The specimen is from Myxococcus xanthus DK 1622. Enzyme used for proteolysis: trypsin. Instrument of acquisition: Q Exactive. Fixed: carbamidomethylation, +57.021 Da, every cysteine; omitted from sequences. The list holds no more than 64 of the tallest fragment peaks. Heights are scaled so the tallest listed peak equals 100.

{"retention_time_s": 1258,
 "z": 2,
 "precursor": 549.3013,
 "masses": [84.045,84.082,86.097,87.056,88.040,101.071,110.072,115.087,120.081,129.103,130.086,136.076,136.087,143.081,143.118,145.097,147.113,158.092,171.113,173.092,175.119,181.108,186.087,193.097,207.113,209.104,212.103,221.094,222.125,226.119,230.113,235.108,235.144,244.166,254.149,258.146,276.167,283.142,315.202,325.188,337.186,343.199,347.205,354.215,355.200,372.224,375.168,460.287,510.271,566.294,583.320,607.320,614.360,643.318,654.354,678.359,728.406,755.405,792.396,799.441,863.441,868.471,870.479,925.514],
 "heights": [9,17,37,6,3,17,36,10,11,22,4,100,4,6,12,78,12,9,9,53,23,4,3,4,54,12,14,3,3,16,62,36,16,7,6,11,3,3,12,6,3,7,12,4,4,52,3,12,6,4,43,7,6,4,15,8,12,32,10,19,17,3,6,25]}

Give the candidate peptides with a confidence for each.
#1 TAGLTAPNPQK | 99%

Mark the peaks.
84.05 -> imm(Q-NH3), 84.08 -> imm(K-NH3), 86.10 -> imm(L/I), 87.06 -> imm(N), 101.07 -> imm(Q), 129.10 -> y1-H2O, 130.09 -> y1-NH3, 143.12 -> int. GL-CO, 145.10 -> a2, 147.11 -> y1, 171.11 -> int. GL, 173.09 -> b2, 212.10 -> b3-H2O, 226.12 -> int. PQ, 230.11 -> b3, 258.15 -> y2-NH3, 283.14 -> int. APN, 315.20 -> a4, 325.19 -> b4-H2O, 343.20 -> b4, 354.22 -> y3-H2O, 355.20 -> y3-NH3, 372.22 -> y3, 566.29 -> y5-NH3, 583.32 -> y5, 654.35 -> y6, 755.41 -> y7, 925.51 -> y9

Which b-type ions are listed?
b2, b3 and b4.

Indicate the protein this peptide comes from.
Polyketide synthase (MXAN_3938, Q1D5F5), residues 1103 to 1113.